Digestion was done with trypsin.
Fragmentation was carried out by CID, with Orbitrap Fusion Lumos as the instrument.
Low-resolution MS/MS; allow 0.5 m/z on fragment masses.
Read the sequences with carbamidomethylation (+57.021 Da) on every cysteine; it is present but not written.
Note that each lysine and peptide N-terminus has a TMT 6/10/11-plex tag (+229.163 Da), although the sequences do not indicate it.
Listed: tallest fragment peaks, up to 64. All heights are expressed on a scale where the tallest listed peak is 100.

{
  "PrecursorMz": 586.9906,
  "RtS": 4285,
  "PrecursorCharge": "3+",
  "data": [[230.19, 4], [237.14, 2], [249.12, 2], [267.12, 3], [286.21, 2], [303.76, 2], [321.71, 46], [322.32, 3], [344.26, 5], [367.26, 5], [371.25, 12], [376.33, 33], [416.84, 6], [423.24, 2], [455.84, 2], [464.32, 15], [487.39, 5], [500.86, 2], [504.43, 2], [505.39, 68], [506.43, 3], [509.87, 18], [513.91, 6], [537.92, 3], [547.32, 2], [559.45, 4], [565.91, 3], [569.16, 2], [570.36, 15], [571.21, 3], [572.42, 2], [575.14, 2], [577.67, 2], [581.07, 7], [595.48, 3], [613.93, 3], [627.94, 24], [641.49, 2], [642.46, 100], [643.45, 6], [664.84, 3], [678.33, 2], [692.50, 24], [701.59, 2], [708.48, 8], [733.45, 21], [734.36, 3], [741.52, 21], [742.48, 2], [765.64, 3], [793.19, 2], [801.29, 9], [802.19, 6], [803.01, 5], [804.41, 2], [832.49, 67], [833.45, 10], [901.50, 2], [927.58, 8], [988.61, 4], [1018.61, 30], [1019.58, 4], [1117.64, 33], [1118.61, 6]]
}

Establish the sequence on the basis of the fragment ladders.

The precursor m/z of 586.9906 at charge 3+ translates to a neutral mass of 1757.950 Da.

y-ion series, C-terminus onward, starting at 19.018 (water plus a proton):
y1 376.33: +357.31 = K(+229.16)
y2 505.39: +129.06 = E
y3 642.46: +137.07 = H
y4 741.52: +99.06 = V
y5 927.58: +186.06 = W
From: last y ion; to: whole peptide (MH+); difference: 831.38 = unidentified residues

The b ions, taken from the N-terminus, build up from a proton (1.007):
b1 344.26: +343.25 = N with the terminal +229.16
b3 570.36: +226.10 = a gap that fits E + P, or L/I + L/I (order open)
b4 733.45: +163.09 = Y
b5 832.49: +99.04 = V
b6 1018.61: +186.12 = W
b7 1117.64: +99.03 = V
The gap from the last b ion to the whole peptide (MH+, less water) is 623.31, which corresponds to unidentified residues

So far the sequence reads N[226.10]YVWVHEK, with masses in place of the unread parts.

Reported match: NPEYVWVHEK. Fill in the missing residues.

Gap 226.10 -> PE (226.095)
Calculated mass 1757.951 Da; observed 1757.950 Da.

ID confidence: 0.99
Peaks accounted for:
y3 642.46
y2 505.39
b5 832.49
y3^2 321.71
b7 1117.64
y1 376.33
b6 1018.61
b8^2 627.94
b9^2 692.50
y4 741.52
b4 733.45
b6^2 509.87
b3 570.36
y5^2 464.32
y4^2 371.25
b5 13C 833.45
y9^2 708.48
y5 927.58
b7 13C 1118.61
y6^2 513.91
y3 13C 643.45
b5^2 416.84
y2-H2O 487.39
b1 344.26
b7^2 559.45
b6 13C 1019.58
y2 13C 506.43
b4 13C 734.36
b3 13C 571.21
y7^2 595.48
b6-H2O^2 500.86
y4 13C 742.48